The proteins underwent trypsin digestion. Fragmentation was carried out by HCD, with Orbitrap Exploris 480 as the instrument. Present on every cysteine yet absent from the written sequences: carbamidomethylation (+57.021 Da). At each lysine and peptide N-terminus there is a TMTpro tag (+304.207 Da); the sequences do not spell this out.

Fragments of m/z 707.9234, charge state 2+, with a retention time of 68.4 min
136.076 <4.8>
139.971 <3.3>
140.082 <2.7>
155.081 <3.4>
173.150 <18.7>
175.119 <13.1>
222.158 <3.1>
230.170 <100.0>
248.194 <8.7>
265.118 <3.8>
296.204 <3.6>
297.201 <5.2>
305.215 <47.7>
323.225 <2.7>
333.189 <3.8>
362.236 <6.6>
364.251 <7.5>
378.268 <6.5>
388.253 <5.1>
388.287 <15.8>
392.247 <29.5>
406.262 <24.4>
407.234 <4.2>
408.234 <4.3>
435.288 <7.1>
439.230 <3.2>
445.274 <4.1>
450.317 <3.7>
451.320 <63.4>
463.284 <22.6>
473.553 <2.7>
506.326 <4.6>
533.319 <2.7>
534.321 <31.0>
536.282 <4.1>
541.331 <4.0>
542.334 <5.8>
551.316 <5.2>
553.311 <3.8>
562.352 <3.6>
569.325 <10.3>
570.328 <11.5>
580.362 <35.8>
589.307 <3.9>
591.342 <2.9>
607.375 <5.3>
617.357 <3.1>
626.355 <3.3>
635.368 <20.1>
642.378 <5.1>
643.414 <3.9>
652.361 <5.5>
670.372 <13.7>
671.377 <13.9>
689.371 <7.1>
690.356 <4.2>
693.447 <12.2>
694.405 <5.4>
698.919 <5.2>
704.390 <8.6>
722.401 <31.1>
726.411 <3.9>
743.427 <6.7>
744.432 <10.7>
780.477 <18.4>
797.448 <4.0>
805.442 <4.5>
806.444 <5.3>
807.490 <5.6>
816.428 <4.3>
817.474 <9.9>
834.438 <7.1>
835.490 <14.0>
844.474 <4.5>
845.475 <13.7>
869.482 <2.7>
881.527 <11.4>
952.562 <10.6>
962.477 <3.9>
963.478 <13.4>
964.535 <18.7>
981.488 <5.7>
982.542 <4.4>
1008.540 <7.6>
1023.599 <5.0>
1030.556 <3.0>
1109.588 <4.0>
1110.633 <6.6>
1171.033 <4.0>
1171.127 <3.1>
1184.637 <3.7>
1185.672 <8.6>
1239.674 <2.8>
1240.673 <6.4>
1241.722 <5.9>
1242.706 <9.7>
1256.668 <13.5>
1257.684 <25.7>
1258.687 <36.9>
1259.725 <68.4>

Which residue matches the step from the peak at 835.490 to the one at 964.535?
The gap amounts to 129.045; the matching residue is glutamate (E) at residue mass 129.043.

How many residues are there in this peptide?
Number of residues: 8.

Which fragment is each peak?
305.22 (whole tag), 364.25 (a1), 392.25 (b1), 435.29 (a2), 445.27 (b2-H2O), 451.32 (y1), 463.28 (b2), 506.33 (a3), 534.32 (b3), 562.35 (y2-H2O), 580.36 (y2), 607.38 (a4), 617.36 (b4-H2O), 635.37 (b4), 693.45 (y3), 694.41 (a5), 698.92 (precursor-H2O++), 704.39 (b5-H2O), 722.40 (b5), 780.48 (y4), 807.49 (a6), 817.47 (b6-H2O), 835.49 (b6), 881.53 (y5), 952.56 (y6), 964.54 (b7), 1023.60 (y7)

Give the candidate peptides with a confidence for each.
- SAATSLEK | confident, 99%

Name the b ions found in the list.
b1, b2, b3, b4, b5, b6 and b7.

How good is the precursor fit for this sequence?
m/z calculated: 707.9235. Resulting error: -0.1 ppm.